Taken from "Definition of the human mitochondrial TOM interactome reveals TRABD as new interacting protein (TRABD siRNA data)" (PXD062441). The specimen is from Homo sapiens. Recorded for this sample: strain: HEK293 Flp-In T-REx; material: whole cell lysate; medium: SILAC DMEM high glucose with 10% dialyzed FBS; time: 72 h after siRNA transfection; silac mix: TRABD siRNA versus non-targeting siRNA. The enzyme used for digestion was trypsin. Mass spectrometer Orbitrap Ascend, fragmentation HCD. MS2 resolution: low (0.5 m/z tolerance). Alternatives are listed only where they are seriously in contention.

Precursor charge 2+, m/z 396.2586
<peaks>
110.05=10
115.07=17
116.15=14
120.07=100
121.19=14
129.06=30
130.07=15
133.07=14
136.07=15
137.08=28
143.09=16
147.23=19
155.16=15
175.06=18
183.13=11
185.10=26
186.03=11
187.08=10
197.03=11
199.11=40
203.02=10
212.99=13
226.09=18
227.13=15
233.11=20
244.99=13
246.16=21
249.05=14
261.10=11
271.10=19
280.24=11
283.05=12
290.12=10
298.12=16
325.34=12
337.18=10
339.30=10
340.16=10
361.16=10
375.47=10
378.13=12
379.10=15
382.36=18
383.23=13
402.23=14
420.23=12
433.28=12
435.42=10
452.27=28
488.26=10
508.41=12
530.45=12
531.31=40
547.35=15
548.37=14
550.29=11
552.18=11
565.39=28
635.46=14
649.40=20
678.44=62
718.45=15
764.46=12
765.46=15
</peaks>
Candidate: LILPEAK(+8.01) (confident)
Modified residues: a heavy SILAC label on K7
Theoretical neutral mass: 790.5044 Da
Precursor error: -2.2 ppm
Bonds covered: 5 of 6
Protein's organism: Homo sapiens
Measured neutral mass: 790.503 Da
Order taken from the database: P4-E5
Peak identities:
m/z 155.16: y1
m/z 226.09: y2
m/z 452.27: y4
m/z 565.39: y5
m/z 678.44: y6
m/z 137.08: y1-H2O
m/z 337.18: y3-H2O
m/z 547.35: y5-H2O
m/z 199.11: a2